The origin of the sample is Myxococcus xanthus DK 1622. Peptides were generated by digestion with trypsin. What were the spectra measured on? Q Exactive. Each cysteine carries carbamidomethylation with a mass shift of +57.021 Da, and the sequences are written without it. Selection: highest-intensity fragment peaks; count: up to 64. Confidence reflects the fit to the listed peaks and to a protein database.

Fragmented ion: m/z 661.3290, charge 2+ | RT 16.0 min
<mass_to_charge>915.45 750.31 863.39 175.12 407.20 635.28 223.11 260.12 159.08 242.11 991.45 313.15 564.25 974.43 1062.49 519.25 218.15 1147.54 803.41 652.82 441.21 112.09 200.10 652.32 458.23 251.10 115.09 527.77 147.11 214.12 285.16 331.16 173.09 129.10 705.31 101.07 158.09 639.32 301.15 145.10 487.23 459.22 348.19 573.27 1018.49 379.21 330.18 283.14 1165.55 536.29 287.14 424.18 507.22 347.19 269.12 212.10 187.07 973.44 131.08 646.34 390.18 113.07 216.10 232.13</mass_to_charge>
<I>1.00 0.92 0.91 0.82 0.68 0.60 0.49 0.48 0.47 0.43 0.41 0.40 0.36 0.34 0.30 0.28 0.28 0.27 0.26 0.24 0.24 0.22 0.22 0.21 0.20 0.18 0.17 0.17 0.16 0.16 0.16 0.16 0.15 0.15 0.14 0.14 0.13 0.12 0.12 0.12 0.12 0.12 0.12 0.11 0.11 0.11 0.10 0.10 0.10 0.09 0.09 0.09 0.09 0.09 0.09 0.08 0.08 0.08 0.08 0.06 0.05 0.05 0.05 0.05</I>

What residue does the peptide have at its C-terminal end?
Arginine (R).

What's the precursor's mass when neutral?
The value is 1320.643 Da, the product of (m/z − 1.00728) and 2.

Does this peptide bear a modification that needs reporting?
No modification to report.

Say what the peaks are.
175.12 y1 +R; 519.25 y5; 705.31 y7 +GE; 915.45 y9 +PL; 458.23 y9++; 536.29 y10++ +R; 251.10 b2 +SY; 407.20 b3 +R; 803.41 b7; 1018.49 b10 +GTG; 1147.54 b11 +E; 158.09 y1-NH3; 287.14 y2-NH3; 527.77 y10-NH3++; 390.18 b3-NH3; 487.23 b4-NH3; 223.11 a2; 379.21 a3; 652.32 parent-H2O++; 652.82 parent-NH3++; 216.10 int GTG; 112.09 immonium R-NH3

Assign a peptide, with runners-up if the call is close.
SYRPLGEGTGER (0.99)
Further peaks fit a co-eluting peptide: TGTAQLDAGCEAK (2+, m/z 661.31): 147.11 y1; 159.08 b2; 218.15 y2; 260.12 b3; 331.16 b4; 347.19 y3; 459.22 b5; 507.22 y4; 564.25 y5; 635.28 y6; 750.31 y7; 863.39 y8; 991.45 y9; 1062.49 y10